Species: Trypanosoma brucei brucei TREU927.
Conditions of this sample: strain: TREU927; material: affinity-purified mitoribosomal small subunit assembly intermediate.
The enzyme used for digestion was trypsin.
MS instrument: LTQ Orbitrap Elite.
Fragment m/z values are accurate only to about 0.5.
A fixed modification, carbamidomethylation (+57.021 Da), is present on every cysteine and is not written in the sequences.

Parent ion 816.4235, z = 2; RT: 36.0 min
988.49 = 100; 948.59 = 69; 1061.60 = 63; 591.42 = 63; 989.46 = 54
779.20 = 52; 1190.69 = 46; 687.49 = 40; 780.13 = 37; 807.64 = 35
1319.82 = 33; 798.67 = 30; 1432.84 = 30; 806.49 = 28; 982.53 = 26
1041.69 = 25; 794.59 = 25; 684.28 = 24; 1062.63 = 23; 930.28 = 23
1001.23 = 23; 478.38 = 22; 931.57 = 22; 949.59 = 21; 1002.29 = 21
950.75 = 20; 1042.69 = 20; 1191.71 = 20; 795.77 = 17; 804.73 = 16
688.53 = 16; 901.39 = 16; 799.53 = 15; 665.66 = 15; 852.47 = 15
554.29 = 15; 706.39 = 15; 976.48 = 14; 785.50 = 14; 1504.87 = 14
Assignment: KAIEELQNDLTAMR
Posterior probability: 99%
Modifications: none; Formula: C68H118N20O24S; Monoisotopic mass: 1630.8349 Da; Cleavages seen: 8 of 13; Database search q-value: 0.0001; Stretches of unproven order: K1-A2, Q7-N8, T11-R14
Peak labels: 478.38 [y4+], 554.29 [b5-NH3+], 591.42 [y5+], 706.39 [y6+], 794.59 [b7-H2O+], 807.64 [precursor-H2O++], 931.57 [y8-NH3+], 948.59 [y8+], 949.59 [y8+ isotope], 1041.69 [b9+], 1042.69 [b9+ isotope], 1061.60 [y9+], 1062.63 [y9+ isotope], 1190.69 [y10+], 1191.71 [y10+ isotope], 1319.82 [y11+], 1432.84 [y12+]